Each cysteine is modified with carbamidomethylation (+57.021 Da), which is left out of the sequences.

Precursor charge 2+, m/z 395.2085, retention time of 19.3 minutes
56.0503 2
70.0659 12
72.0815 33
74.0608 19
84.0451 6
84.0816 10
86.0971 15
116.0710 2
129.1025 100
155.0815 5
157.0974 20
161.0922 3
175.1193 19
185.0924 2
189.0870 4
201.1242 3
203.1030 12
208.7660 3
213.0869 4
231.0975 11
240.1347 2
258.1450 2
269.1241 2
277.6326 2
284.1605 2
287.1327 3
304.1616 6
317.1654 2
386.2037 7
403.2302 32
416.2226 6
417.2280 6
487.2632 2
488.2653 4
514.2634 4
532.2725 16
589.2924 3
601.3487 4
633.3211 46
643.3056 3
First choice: GVTEVER (95%)
Modifications: none | Molecular formula: C32H56N10O13 | Calculated mass: 788.4028 Da | Mass error: -0.5 ppm | Explained intensity: 79% | Bond coverage: 5 of 6 | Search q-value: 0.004 | Residues whose order the peaks leave open: G1-V2
Fragment matches: {"imm(V)": 72.0815, "imm(T)": 74.0608, "imm(E-H2O)": 84.0451, "a2+": 129.1025, "b2+": 157.0974, "y1+": 175.1193, "internal VT": 201.1242, "internal TE-CO": 203.1030, "internal TE-H2O": 213.0869, "internal TE": 231.0975, "b3-H2O+": 240.1347, "b3+": 258.1450, "y2-NH3+": 287.1327, "y2+": 304.1616, "y5++": 317.1654, "precursor-H2O++": 386.2037, "y3+": 403.2302, "y4-H2O+": 514.2634, "y4+": 532.2725, "y5+": 633.3211}

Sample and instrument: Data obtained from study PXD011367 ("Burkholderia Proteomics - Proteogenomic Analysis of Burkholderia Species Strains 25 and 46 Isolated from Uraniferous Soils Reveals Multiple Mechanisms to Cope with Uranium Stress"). The sample was prepared from Burkholderia sp. H5.7(2011). Sample conditions: strain: SRS-46; genome: SAMN08567954; material: cells; treatment: untreated (no uranium); dose: 0 µM uranium; time: 1 day; medium: 4 M medium with 0.04% yeast extract. Protease: trypsin. The mass spectrometer used for acquisition was Q Exactive.